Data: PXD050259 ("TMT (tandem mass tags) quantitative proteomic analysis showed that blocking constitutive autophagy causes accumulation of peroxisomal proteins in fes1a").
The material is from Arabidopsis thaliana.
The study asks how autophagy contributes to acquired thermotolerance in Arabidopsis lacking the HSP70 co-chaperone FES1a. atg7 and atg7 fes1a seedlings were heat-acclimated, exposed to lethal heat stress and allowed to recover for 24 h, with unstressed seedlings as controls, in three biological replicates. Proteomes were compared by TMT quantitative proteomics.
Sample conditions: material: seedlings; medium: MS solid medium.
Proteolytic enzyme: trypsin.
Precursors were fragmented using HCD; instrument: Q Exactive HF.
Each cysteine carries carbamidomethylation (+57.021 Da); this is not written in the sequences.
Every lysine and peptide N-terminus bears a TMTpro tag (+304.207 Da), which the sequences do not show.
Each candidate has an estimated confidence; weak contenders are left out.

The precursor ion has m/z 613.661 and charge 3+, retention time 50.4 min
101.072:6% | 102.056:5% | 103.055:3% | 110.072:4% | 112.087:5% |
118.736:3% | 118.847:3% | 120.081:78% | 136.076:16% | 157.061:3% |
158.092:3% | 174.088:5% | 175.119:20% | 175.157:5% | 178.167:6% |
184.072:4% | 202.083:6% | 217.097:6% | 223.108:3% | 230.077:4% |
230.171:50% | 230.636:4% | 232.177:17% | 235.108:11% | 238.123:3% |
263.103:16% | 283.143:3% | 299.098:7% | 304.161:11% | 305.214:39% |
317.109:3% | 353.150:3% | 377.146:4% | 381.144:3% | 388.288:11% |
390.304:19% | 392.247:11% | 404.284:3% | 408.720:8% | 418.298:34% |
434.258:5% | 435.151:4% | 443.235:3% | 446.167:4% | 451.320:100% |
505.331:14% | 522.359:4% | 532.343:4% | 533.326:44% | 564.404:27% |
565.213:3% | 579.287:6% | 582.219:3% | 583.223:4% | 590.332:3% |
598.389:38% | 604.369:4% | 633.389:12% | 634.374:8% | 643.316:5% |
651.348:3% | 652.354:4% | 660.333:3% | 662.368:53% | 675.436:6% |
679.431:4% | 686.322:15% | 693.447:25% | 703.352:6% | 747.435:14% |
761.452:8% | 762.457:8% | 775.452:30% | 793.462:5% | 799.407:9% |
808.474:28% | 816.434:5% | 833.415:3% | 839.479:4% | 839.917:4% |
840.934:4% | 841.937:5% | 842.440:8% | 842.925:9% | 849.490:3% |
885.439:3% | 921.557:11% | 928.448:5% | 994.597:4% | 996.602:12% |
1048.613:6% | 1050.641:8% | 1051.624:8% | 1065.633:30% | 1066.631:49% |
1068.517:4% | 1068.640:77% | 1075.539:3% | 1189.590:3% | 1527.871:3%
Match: SLQNFEIGGERER
Probability correct: 99%
Elemental formula: C72[13C]7H128N22[15N]2O26 | Monoisotopic mass: 1837.9607 Da | Explained intensity: 22% | Cleavages seen: 9 of 12 | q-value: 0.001 | Residues the ladder does not order: F5-E6, G8-E10
Peak identities: imm. Q at 101.072; imm. E at 102.056; imm. R-NH3 at 112.087; imm. F at 120.081; y1-NH3+ at 158.092; y1+ at 175.119; y3++ at 230.636; y2+ at 304.161; intact tag at 305.214; b1+ at 392.247; y7++ at 408.720; y3-NH3+ at 443.235; b2+ at 505.331; b3+ at 633.389; y6-NH3+ at 686.322; y6+ at 703.352; b4+ at 747.435; y7-NH3+ at 799.407; y7+ at 816.434; y8-NH3+ at 928.448